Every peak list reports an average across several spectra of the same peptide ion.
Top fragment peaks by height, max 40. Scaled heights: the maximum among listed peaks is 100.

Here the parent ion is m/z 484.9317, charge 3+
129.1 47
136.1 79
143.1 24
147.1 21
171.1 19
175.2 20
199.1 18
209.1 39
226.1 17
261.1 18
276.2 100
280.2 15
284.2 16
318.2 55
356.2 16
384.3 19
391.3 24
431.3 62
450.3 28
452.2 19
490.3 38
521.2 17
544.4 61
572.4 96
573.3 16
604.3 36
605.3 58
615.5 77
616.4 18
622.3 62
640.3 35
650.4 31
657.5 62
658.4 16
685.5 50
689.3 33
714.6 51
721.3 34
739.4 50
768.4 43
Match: AHADGSTVVALIGNK
Match confidence: very high
PTMs: none
Calculated monoisotopic mass: 1451.7732 Da
Order not shown by the fragments: A1-H2, D4-G5, S6-T7
Fragment matches:
- y1, 147.1
- b2, 209.1
- y2, 261.1
- b3, 280.2
- y3, 318.2
- y4, 431.3
- b5, 452.2
- b6-H2O, 521.2
- y5, 544.4
- y6, 615.5
- y6 isotope, 616.4
- b7, 640.3
- y7, 714.6
- b8, 739.4

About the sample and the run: Taxonomy: Zea mays. Fragmentation | HCD. MS2 resolution: low (0.5 m/z tolerance).